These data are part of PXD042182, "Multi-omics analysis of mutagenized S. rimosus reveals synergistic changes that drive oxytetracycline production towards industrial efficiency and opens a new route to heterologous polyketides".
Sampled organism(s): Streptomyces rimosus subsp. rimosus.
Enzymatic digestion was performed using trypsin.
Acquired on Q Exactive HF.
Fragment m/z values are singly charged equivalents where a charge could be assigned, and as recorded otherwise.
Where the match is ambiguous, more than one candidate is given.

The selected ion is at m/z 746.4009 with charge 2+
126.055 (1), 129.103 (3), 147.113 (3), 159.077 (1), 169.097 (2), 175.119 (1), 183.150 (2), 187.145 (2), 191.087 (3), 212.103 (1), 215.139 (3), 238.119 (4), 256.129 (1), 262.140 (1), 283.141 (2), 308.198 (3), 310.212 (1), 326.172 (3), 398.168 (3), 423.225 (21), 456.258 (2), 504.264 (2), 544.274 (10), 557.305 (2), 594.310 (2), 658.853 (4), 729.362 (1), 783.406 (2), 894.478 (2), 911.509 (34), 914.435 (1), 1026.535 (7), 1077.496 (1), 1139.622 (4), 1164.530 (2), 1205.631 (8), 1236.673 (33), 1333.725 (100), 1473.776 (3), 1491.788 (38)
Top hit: GTPPLDPTRPQGQK (99%)
Theoretical neutral mass: 1490.7841 Da
Precursor error: +2.1 ppm
Share of listed intensity explained: 83%
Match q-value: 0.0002
Source protein: L,D-TPase catalytic domain-containing protein (SRIMR7_04550, A0ABY3YTW7)
Organism: Streptomyces rimosus
Neutral mass: 1490.787 Da
Order taken from the database: G1-T2, P7-R9, P10-Q13
What each peak is: y1-H2O 129.103, y1 147.113, b2 159.077, b3-H2O 238.119, b3 256.129, int. PQG 283.141, int. PPL 308.198, int. PLD 326.172, int. PPLD 423.225, y8++ 456.258, y5 557.305, y12-NH3++ 658.853, y8-NH3 894.478, y8 911.509, y9 1026.535, y10 1139.622, y11 1236.673, y12 1333.725, parent 1491.788